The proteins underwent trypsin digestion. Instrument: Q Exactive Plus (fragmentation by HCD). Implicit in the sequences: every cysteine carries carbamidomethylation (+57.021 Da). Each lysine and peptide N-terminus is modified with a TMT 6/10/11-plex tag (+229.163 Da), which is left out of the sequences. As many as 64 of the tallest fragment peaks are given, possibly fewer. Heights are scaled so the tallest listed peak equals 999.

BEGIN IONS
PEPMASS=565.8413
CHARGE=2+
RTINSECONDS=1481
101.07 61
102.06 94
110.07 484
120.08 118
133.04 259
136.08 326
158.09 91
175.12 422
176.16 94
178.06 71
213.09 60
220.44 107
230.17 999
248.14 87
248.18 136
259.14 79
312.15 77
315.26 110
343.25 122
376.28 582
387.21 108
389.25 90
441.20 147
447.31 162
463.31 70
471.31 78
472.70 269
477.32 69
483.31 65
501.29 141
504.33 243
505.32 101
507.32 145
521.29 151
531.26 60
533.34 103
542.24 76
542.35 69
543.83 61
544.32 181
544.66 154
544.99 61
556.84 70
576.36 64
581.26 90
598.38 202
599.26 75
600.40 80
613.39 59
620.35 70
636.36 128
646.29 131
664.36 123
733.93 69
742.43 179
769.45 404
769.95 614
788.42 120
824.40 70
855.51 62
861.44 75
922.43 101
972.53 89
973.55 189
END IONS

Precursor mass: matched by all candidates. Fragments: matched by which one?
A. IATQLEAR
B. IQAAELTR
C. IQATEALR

B

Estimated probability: 0.99
Peak identities: 230.17 = intact tag, 175.12 = y1+, 742.43 = b5+, 343.25 = b1+, 788.42 = y7+, 315.26 = a1+, 102.06 = immonium E, 158.09 = y1-NH3+, 389.25 = y3+, 259.14 = y2-NH3+, 471.31 = b2+, 556.84 = prec-H2O++, 542.35 = b3+, 855.51 = b6+, 101.07 = immonium Q, 613.39 = b4+